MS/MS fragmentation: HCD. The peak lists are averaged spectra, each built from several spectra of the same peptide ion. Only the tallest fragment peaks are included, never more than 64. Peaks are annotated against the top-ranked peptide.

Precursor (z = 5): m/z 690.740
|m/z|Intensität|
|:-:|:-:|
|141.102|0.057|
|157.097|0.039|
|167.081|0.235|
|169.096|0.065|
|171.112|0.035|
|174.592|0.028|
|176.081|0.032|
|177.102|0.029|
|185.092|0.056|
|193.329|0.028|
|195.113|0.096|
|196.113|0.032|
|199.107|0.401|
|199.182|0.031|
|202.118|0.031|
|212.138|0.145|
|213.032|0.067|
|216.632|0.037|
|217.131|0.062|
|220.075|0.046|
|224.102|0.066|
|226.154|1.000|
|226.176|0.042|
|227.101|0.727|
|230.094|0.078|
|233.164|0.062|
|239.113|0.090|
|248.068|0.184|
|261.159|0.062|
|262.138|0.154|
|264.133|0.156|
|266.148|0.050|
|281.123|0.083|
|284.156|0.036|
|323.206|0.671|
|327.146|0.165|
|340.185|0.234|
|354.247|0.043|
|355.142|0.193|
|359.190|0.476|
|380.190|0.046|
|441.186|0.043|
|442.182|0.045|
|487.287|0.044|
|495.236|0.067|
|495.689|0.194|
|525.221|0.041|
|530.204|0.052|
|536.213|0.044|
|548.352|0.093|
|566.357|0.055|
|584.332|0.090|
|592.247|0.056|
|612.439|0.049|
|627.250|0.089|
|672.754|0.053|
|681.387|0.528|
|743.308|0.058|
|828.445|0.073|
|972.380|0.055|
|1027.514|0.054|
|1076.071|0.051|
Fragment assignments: 262.138 -> y2 | 359.190 -> y3 | 487.287 -> y4 | 584.332 -> y5 | 681.387 -> y6 | 828.445 -> y7 | 248.068 -> b2 | 495.689 -> b8(2+) | 672.754 -> b11(2+) | 284.156 -> y5-NH3(2+) | 220.075 -> a2 | 266.148 -> PAP internal | 323.206 -> PPK internal | 340.185 -> PEL internal | 354.247 -> KPK internal | 355.142 -> C[+57.0215]PP internal | 548.352 -> PPKPK internal
Ranking:
1. SC[+57.0215]DKTHTC[+57.0215]PPC[+57.0215]PAPELLGGPSVFLFPPKPKD: 90%
Formula: C154H237N39O45S3
Calculated monoisotopic mass: 3448.6618 Da
Explained intensity: 40%
Residues the ladder does not order: S1-C2, D3-C8, P9-C11, P12-L24, K30-D31